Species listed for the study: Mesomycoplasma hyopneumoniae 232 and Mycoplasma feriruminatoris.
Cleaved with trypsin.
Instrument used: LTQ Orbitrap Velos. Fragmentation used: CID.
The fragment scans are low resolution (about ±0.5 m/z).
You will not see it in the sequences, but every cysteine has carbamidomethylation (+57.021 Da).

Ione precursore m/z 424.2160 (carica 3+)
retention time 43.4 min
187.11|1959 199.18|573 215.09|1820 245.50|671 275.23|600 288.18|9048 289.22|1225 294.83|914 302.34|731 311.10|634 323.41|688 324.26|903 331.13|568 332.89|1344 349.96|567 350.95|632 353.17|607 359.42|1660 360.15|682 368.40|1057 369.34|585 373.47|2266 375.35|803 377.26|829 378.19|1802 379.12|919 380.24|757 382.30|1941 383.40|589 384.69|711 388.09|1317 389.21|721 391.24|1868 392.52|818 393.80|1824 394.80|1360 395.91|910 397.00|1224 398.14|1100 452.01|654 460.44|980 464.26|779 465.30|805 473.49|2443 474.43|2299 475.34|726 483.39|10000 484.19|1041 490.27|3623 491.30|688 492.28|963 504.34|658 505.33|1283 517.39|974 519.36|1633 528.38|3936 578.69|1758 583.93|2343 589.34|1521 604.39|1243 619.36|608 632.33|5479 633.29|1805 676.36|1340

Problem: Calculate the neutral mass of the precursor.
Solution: From (m/z − 1.00728) × 3 we get 1269.626 Da.

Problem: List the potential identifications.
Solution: NTEHISVSDIR
Assignment confidence: very likely, 95%

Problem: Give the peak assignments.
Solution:
288.18: y2 +IR
490.27: y4 +SD
589.34: y5 +V
676.36: y6 +S
528.38: y9 2+ +EHI
391.24: b7 2+
492.28: b9 2+ +SD
483.39: b9-H2O 2+
491.30: y4 iso1

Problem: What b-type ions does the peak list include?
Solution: b7 and b9.

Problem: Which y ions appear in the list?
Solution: y2, y4, y5, y6 and y9.

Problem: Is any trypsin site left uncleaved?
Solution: The peptide contains none.